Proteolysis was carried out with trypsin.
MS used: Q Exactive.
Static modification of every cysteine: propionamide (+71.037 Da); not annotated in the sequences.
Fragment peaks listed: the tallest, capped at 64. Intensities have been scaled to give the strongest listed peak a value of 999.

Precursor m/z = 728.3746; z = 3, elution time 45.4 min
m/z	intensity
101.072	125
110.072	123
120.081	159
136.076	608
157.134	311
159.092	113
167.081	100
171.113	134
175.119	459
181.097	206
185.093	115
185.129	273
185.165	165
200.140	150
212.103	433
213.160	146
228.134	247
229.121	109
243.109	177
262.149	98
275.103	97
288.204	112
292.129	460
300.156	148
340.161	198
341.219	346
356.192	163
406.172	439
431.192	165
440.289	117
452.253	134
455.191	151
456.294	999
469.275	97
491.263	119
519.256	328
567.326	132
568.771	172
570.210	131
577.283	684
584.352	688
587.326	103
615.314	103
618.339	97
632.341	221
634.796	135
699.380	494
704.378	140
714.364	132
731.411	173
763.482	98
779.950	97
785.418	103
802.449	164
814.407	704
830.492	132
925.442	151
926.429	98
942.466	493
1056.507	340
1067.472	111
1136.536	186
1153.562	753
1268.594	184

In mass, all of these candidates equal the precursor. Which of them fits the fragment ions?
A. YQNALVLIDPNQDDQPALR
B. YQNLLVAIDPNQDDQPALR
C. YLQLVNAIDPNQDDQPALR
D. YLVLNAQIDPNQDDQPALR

B.

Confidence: 85%
Other candidates: YQNILVAIDPNQDDQPALR (15%)
Ion assignments, assuming the first:
101.07,Q immonium
136.08,Y immonium
157.13,internal AI-28
171.11,internal VA
175.12,y1
185.13,internal AI
185.17,internal LV-28
200.14,internal NL-28
212.10,internal PN
213.16,internal LV
228.13,internal NL
229.12,internal ID
243.11,internal QN
275.10,b2-17
288.20,y2
292.13,b2
300.16,internal AID
340.16,internal PNQ
341.22,internal NLL
356.19,internal QNL
406.17,b3
440.29,internal NLLV
455.19,internal DPNQ
456.29,y4
469.28,internal QNLL
491.26,a4
519.26,b4
567.33,y5-17
568.77,y10-17^2+
577.28,y10^2+
584.35,y5
615.31,b5-17
632.34,b5
634.80,y11^2+
699.38,y6
731.41,b6
785.42,b7-17
802.45,b7
814.41,y7
925.44,y8-17
942.47,y8
1056.51,y9
1136.54,y10-17
1153.56,y10
1268.59,y11